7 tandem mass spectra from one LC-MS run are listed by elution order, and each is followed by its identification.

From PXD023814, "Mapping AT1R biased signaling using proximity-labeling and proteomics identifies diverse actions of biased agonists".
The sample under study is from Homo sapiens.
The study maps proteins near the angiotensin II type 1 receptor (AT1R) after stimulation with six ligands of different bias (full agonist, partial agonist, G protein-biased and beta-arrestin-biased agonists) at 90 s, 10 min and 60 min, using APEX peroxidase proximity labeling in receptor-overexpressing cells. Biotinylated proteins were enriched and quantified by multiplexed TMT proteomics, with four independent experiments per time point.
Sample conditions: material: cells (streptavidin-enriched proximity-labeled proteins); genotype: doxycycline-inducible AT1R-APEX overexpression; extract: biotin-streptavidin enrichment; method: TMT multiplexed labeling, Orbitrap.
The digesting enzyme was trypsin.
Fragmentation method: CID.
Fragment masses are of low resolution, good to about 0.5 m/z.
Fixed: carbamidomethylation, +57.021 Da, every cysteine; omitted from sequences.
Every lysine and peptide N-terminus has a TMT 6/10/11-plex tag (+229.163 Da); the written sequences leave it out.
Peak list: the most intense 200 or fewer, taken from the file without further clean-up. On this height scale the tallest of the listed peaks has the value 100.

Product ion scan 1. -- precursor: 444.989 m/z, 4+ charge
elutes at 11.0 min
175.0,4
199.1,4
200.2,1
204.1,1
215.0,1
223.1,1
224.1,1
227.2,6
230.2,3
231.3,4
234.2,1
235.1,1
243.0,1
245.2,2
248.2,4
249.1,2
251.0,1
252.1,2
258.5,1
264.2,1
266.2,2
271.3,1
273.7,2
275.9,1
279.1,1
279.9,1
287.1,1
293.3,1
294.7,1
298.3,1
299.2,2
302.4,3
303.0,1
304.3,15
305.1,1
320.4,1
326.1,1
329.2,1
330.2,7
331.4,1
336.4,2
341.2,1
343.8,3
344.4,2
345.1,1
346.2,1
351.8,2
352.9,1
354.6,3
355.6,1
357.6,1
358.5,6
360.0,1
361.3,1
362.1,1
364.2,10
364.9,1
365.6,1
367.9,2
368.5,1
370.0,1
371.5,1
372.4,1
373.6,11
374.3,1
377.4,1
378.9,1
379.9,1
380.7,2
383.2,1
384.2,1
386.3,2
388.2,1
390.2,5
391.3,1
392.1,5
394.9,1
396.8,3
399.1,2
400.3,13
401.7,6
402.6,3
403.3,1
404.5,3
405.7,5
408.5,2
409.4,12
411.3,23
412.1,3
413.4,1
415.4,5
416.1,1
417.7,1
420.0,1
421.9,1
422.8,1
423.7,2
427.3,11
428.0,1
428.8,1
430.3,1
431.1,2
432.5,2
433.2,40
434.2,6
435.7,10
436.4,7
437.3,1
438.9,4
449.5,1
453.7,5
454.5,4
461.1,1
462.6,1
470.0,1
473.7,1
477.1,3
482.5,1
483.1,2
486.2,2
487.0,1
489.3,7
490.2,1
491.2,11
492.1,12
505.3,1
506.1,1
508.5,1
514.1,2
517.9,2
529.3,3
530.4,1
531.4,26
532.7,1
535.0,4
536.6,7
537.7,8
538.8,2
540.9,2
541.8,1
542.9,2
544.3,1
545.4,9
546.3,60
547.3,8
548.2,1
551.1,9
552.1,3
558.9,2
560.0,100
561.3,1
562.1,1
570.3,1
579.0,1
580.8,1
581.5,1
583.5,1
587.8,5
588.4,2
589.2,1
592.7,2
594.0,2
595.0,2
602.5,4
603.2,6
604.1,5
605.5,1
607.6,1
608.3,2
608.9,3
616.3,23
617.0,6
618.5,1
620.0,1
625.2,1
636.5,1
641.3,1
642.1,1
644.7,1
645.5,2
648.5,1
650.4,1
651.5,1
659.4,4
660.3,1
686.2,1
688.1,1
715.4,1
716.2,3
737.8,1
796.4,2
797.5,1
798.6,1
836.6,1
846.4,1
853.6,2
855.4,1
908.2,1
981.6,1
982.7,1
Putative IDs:
1) CVNIHQHLLEER (confidence 99%)
Protein match: Tetratricopeptide repeat protein 27 (TTC27, Q6P3X3)
Position in protein: 188-199
Protein's organism: Homo sapiens
Identified fragments: 560.0 (b7^2), 546.3 (y4), 433.2 (y3), 531.4 (y8^2), 411.3 (b8^3), 616.3 (b8^2), 304.3 (y2), 492.1 (b10^3), 491.2 (b6^2), 427.3 (b5^2), 373.6 (b7^3), 551.1 (b7-H2O^2), 547.3 (y4+i), 489.3 (b2), 434.2 (y3+i), 603.2 (b3), 390.2 (b1), 659.4 (y5), 175.0 (y1), 853.6 (b5), 796.4 (y6), 490.2 (b2+i), 797.5 (y6+i), 391.3 (b1+i), 660.3 (y5+i)

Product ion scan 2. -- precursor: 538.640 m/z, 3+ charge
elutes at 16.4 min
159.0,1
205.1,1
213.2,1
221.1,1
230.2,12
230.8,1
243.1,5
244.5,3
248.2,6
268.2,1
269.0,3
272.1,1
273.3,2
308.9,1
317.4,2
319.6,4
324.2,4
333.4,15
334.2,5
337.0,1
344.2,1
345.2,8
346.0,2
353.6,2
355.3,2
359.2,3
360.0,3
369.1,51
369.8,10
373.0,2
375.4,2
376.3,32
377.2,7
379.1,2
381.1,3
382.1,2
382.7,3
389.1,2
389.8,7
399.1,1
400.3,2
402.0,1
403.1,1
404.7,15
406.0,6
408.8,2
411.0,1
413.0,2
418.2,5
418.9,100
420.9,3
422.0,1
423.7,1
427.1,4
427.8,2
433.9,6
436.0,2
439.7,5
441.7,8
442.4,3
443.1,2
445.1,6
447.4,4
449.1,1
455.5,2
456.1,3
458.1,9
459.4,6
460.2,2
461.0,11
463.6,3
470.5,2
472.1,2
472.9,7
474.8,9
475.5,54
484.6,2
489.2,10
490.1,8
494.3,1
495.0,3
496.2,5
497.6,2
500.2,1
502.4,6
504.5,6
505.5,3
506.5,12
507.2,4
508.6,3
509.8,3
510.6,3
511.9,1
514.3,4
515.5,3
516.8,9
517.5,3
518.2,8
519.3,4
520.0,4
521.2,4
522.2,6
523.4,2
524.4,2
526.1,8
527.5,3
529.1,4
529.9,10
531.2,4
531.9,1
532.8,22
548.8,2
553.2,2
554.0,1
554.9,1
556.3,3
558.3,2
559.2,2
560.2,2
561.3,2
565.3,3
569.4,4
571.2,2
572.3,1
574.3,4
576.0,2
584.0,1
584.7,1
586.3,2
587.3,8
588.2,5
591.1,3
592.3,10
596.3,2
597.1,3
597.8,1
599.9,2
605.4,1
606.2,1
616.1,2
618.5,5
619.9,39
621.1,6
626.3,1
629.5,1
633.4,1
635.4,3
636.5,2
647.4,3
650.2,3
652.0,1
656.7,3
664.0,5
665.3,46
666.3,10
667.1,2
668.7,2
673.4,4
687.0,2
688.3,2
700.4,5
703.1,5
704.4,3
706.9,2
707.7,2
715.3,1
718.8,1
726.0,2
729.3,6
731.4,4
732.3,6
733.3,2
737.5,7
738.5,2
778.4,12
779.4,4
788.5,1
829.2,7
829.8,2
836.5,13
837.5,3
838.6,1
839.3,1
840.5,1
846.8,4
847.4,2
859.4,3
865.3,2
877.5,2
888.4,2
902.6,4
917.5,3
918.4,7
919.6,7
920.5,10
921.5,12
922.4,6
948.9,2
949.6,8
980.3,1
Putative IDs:
1) EHGIAVLECK (confidence 99%)
Protein match: Obscurin-like protein 1 (OBSL1, O75147)
Position in protein: 354-363
Protein's organism: Homo sapiens
Identified fragments: 418.9 (b6^2), 475.5 (b7^2), 369.1 (b5^2), 665.3 (y3), 619.9 (b9^2), 376.3 (y1), 532.8 (precursor-H2O^3), 836.5 (b6), 778.4 (y4), 474.8 (y6^2), 949.6 (b7), 518.2 (y2-H2O), 737.5 (b5), 377.2 (y1+i), 496.2 (b2), 779.4 (y4+i), 837.5 (b6+i), 738.5 (b5+i)

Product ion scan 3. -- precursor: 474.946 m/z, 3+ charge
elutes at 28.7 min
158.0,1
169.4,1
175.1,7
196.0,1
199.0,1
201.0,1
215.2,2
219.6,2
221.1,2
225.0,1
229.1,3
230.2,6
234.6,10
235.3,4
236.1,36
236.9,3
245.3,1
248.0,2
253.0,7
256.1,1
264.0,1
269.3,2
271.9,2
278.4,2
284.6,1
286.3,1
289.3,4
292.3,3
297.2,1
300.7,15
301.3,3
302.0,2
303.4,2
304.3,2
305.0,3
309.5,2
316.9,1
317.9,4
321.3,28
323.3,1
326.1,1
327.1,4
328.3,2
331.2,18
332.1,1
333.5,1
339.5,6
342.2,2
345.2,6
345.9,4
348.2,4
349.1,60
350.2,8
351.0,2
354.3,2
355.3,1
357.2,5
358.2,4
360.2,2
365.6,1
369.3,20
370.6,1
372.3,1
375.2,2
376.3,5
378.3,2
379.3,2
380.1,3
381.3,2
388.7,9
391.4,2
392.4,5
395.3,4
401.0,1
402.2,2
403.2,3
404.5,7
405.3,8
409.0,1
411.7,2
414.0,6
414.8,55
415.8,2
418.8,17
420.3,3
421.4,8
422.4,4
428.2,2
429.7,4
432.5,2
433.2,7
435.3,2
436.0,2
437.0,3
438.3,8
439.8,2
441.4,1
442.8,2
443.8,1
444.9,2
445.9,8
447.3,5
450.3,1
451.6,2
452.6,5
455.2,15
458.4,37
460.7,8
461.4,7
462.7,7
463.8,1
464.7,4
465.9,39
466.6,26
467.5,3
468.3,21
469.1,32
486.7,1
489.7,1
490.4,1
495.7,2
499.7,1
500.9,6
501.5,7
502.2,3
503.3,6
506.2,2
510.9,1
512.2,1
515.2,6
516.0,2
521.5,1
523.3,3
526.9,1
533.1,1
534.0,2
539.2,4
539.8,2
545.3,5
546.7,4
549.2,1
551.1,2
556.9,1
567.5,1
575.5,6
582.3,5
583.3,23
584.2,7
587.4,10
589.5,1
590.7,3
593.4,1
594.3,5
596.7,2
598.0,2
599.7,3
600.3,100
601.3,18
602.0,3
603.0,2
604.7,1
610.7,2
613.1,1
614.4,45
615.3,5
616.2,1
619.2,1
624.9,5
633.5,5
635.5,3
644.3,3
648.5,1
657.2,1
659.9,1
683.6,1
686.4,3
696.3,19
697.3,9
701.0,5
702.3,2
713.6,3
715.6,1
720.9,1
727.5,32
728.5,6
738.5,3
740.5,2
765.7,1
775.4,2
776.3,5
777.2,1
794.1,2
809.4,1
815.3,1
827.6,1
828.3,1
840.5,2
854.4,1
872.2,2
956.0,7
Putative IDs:
1) AAELLLDHGVR (confidence 99%)
Protein match: Protein phosphatase 1 regulatory inhibitor subunit 16B (PPP1R16B, Q96T49)
Position in protein: 244-254
Protein's organism: Homo sapiens
Identified fragments: 349.1 (y6^2), 614.4 (b4), 727.5 (b5), 469.1 (precursor-H2O^3), 583.3 (y5), 468.3 (y4), 696.3 (y6), 331.2 (y3), 234.6 (y4^2), 697.3 (y6+i), 175.1 (y1), 584.2 (y5+i), 728.5 (b5+i), 615.3 (b4+i), 840.5 (b6)

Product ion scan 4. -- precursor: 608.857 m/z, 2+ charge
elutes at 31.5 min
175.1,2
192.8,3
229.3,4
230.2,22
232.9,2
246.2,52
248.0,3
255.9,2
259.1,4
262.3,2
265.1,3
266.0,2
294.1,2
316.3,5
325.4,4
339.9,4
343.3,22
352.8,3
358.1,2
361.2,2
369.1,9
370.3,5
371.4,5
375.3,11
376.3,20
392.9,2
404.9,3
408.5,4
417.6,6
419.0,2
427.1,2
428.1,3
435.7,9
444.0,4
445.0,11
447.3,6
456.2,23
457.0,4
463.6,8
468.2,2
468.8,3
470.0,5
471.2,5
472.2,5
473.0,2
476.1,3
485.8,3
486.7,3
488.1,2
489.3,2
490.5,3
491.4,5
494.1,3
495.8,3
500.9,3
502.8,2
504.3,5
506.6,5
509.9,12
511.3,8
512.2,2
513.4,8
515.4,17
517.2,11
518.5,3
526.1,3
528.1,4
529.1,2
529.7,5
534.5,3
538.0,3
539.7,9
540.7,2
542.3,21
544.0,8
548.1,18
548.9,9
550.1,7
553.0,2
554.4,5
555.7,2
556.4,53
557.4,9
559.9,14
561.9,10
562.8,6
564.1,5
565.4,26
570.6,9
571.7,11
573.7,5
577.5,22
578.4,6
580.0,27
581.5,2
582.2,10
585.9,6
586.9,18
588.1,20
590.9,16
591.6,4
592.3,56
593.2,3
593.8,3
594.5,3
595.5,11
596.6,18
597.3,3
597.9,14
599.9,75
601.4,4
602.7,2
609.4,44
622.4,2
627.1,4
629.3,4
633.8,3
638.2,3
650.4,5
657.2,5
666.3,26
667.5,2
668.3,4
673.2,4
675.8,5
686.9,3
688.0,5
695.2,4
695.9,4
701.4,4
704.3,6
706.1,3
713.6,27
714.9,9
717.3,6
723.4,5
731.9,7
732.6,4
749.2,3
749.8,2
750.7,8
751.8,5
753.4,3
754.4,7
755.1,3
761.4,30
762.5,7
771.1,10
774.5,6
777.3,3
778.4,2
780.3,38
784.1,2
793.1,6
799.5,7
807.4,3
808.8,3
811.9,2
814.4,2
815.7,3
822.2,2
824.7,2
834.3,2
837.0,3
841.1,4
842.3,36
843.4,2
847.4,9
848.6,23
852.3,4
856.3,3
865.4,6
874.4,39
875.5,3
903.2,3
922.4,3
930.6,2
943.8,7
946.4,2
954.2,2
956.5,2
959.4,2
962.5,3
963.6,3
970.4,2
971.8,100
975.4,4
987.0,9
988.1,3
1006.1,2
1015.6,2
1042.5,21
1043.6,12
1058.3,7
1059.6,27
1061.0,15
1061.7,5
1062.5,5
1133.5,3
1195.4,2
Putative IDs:
1) LLGSLEEAR (confidence 99%)
Protein match: Rootletin (CROCC, Q5TZA2)
Position in protein: 1366-1374
Protein's organism: Homo sapiens
Identified fragments: 971.8 (b7), 599.9 (precursor-H2O^2), 246.2 (y2), 874.4 (y8), 842.3 (b6), 761.4 (y7), 713.6 (b5), 456.2 (b2), 343.3 (b1), 1042.5 (b8), 1043.6 (b8+i), 375.3 (y3), 513.4 (b3), 762.5 (y7+i), 704.3 (y6), 504.3 (y4), 875.5 (y8+i), 175.1 (y1), 843.4 (b6+i)

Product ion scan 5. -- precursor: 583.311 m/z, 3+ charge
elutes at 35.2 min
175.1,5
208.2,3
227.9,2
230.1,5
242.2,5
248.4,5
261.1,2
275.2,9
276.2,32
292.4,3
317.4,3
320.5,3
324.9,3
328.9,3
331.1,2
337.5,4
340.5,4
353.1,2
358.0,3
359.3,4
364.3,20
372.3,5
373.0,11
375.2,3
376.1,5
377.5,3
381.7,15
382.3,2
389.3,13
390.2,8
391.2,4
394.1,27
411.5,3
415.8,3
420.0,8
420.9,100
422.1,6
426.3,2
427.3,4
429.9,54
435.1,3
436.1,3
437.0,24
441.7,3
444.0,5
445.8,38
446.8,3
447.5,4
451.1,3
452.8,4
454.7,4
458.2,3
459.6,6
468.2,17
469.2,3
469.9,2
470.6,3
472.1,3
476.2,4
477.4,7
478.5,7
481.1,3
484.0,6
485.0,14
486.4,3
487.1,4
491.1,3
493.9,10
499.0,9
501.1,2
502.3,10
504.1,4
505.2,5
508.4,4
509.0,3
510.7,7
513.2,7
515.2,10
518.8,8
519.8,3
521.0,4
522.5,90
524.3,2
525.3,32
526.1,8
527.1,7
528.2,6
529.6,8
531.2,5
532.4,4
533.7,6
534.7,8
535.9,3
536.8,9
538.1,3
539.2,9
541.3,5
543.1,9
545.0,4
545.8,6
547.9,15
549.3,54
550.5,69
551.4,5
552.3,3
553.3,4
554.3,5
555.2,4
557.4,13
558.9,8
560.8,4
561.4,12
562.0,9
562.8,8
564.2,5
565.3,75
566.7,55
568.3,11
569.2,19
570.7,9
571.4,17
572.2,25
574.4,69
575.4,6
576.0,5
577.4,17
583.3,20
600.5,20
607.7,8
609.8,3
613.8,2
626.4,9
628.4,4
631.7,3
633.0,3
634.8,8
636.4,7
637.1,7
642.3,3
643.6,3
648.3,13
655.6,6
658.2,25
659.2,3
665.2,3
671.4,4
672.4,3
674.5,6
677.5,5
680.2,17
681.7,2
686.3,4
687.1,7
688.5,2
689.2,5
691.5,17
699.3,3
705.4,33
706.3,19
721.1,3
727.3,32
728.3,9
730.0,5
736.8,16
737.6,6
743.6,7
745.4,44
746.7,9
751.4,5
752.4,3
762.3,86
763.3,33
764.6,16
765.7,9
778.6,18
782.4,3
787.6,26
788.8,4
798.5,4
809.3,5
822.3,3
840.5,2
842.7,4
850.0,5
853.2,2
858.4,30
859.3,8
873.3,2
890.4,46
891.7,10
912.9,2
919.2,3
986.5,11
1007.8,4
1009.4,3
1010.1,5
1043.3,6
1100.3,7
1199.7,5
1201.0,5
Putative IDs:
1) EGLESLQGGVCLTR (confidence 99%)
Protein match: Ephrin-B3 (EFNB3, Q15768)
Position in protein: 146-159
Protein's organism: Homo sapiens
Identified fragments: 522.5 (b8^2), 762.3 (y7), 549.3 (y4), 429.9 (b6^2), 890.4 (y8), 745.4 (b5), 445.8 (y8^2), 763.3 (y7+i), 705.4 (y6), 276.2 (y2), 858.4 (b6), 787.6 (b13^2), 600.5 (b10^2), 706.3 (y6+i), 778.6 (b13-H2O^2), 577.4 (precursor-H2O^3), 680.2 (b11^2), 736.8 (b12^2), 381.7 (y7^2), 389.3 (y3), 648.3 (y5), 986.5 (b7 or y9-NH3), 493.9 (b7^2), 502.3 (y9^2), 275.2 (y4^2), 859.3 (b6+i), 1199.7 (b10), 175.1 (y1)

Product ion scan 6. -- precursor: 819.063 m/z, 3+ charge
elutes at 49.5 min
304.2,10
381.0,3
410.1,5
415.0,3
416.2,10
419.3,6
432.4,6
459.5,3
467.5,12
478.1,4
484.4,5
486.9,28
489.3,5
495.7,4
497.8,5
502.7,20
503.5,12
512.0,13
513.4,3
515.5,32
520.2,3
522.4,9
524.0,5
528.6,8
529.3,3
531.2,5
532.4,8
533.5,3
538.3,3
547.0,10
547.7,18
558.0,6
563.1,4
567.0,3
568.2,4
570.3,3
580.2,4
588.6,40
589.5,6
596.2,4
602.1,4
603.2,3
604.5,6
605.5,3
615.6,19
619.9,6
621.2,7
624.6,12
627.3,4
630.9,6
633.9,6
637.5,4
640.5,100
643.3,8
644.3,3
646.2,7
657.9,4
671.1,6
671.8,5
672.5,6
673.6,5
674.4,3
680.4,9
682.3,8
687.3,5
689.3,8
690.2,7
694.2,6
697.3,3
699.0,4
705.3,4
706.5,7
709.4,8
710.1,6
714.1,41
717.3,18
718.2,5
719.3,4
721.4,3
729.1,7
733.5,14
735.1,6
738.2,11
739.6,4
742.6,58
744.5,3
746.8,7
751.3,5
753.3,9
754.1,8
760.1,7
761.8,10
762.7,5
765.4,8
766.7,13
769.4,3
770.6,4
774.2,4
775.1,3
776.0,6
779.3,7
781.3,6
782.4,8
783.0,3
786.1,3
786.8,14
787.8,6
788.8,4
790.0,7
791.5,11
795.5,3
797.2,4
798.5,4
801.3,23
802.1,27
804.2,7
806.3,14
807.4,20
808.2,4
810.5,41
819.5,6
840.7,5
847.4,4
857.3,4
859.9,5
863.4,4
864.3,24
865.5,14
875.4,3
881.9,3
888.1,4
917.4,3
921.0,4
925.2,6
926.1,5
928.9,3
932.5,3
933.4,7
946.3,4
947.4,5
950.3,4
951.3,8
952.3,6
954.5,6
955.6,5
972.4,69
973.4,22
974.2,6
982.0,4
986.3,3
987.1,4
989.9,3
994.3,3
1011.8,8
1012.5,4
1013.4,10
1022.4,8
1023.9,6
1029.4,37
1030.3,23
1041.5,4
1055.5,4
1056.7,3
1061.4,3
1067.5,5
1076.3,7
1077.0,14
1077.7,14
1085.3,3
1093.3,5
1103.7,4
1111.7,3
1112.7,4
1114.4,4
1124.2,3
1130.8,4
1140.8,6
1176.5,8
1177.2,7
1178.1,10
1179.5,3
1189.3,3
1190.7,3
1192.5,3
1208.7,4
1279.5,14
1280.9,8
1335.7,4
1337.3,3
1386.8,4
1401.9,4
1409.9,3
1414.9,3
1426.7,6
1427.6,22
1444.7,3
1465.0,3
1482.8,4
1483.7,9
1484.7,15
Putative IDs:
1) MFQEVSAADAFGPGTEGQVER (confidence 99%)
Protein match: Interleukin-6 receptor subunit beta (IL6ST, P40189)
Position in protein: 867-887
Protein's organism: Homo sapiens
Identified fragments: 640.5 (b10^2), 972.4 (y9), 742.6 (b12^2), 714.1 (b11^2), 810.5 (b14-H2O^2), 588.6 (y11^2), 1029.4 (y10), 515.5 (y10^2), 486.9 (y9^2), 864.3 (b5), 801.3 (y7-NH3), 1030.3 (y10+i), 973.4 (y9+i), 717.3 (y6), 1077.0 (b19^2), 1279.5 (b10), 733.5 (b12-H2O^2), 865.5 (b5+i), 624.6 (y12^2), 304.2 (y2), 753.3 (y15^2), 1483.7 (b12), 765.4 (b4), 1022.4 (b7), 1176.5 (y11), 1426.7 (b11), 531.2 (y4), 718.2 (y6+i), 875.4 (y8)

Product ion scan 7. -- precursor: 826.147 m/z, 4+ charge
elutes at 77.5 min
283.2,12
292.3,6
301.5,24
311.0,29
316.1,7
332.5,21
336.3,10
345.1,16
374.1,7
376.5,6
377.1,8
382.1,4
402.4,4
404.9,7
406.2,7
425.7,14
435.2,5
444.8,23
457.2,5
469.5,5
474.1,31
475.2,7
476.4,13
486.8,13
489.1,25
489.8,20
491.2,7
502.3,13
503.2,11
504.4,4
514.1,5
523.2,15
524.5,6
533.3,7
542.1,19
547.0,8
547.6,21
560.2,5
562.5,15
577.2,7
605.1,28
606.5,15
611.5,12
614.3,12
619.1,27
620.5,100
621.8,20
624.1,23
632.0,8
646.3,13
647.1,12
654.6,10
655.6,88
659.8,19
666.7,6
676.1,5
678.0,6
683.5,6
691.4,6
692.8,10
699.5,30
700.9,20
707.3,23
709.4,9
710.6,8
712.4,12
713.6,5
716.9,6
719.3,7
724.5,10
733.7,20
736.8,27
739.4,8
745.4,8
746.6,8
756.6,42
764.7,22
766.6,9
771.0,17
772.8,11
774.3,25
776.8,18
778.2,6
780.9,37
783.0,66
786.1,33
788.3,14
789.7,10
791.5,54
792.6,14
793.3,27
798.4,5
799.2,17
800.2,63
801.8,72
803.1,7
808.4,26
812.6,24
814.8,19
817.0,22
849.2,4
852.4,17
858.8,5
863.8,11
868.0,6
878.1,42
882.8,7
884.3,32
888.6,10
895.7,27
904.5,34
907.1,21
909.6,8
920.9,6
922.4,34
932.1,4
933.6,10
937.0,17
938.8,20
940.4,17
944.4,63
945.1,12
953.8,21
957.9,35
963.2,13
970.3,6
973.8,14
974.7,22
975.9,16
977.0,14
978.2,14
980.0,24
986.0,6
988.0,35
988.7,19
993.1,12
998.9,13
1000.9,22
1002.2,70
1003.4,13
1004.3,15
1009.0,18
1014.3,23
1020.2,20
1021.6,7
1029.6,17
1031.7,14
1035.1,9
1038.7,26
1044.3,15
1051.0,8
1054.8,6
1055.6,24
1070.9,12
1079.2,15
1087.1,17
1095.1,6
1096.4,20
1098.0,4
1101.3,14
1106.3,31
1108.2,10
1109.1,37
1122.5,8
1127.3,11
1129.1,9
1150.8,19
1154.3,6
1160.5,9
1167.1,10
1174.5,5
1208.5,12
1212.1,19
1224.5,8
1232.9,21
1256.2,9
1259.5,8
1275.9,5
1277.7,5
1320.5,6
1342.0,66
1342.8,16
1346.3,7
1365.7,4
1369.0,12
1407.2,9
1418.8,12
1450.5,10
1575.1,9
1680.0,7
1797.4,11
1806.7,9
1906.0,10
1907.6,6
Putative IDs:
1) GDPFQNDPFAEQQTTSTDPFGGDPFK (confidence 90%)
Protein match: Epidermal growth factor receptor substrate 15-like 1 (EPS15L1, Q9UBC2)
Position in protein: 639-664
Protein's organism: Homo sapiens
Identified fragments: 620.5 (y3), 655.6 (y10^2), 1342.0 (b23^2), 800.2 (y13^2), 944.4 (b15-H2O^2), 988.0 (b16-H2O^2), 774.3 (b5), 953.8 (b15^2), 852.4 (b13^2), 523.2 (y2), 646.3 (b4), 1208.5 (y9), 1906.0 (b15), 888.6 (b6), 402.4 (b2)